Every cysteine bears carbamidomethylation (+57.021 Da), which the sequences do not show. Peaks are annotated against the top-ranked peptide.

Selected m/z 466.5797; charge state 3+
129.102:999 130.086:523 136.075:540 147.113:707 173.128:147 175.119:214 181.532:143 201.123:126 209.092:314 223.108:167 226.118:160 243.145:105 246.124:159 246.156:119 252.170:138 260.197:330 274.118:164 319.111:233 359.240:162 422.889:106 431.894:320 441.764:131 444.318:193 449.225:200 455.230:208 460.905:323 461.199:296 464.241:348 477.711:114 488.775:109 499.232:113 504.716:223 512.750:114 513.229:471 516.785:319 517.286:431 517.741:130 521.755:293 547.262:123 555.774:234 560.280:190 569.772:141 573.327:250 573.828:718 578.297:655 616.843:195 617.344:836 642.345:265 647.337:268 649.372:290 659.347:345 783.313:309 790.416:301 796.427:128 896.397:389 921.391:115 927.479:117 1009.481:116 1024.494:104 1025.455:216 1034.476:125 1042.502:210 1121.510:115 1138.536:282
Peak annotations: 129.102 y1-H2O, 130.086 y1-NH3, 147.113 y1, 260.197 y2, 460.905 parent-NH3³⁺, 504.716 b8-NH3²⁺, 513.229 b8²⁺, 569.772 b9²⁺, 617.344 y5, 896.397 b7, 1025.455 b8, 1121.510 b9-NH3, 1138.536 b9
Proposed sequence: RWGFSFDEILK
Chance of being right: 90%
PTMs: none; Monoisotopic mass: 1396.7139 Da; Share of listed intensity explained: 33%; Bonds covered: 5 of 10; Protein's organism: Homo sapiens; Observed mass: 1396.717 Da; Stretches of unproven order: R1-F6

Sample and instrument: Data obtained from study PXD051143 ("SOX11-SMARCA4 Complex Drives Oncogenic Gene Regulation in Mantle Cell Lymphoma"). Species sampled: Homo sapiens. The sample: strain: JVM2; material: nuclear protein extract; genotype: BioID2 only (control); treatment: doxycycline 0.1 ug/mL and biotin 50 uM; time: 24 h; extract: streptavidin pull-down of biotinylated proteins. The proteins had been digested by trypsin. MS/MS on Orbitrap Fusion Lumos, fragmentation by HCD.